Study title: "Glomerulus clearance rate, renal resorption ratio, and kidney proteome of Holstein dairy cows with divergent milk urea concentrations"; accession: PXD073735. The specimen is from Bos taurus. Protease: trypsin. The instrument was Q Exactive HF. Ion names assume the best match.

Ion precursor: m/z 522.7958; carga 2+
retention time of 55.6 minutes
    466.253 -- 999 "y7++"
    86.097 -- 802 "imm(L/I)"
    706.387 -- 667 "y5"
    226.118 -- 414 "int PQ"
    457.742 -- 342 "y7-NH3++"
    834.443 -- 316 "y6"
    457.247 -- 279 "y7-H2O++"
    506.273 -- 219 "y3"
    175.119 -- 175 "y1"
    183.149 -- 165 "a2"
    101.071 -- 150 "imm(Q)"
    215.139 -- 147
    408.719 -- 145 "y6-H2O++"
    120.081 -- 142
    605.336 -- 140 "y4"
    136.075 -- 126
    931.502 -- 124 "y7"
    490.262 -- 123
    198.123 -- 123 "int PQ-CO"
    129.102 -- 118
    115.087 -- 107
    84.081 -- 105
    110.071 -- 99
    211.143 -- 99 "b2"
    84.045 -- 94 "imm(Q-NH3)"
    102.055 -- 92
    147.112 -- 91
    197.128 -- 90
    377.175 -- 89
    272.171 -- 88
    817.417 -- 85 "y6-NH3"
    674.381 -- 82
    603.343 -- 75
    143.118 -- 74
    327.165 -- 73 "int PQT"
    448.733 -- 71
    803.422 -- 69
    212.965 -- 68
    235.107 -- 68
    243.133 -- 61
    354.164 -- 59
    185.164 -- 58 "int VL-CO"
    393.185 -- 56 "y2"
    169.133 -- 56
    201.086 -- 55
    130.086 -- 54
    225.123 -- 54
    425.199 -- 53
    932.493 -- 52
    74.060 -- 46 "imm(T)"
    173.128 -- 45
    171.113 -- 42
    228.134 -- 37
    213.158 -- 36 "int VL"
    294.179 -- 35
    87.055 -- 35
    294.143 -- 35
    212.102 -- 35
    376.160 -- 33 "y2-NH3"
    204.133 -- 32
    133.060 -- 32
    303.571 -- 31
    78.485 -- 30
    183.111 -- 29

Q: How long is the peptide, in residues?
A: It contains 8 residues.

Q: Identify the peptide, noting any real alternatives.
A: IPQTVLW[Dioxidation]R, probability 0.90

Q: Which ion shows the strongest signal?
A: The peak at m/z 466.253 belongs to y7++, i.e. the last 7 residues (PQTVLWR), charge 2+.

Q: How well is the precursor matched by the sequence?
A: Since the calculated m/z is 522.7955, the error works out to +0.6 ppm.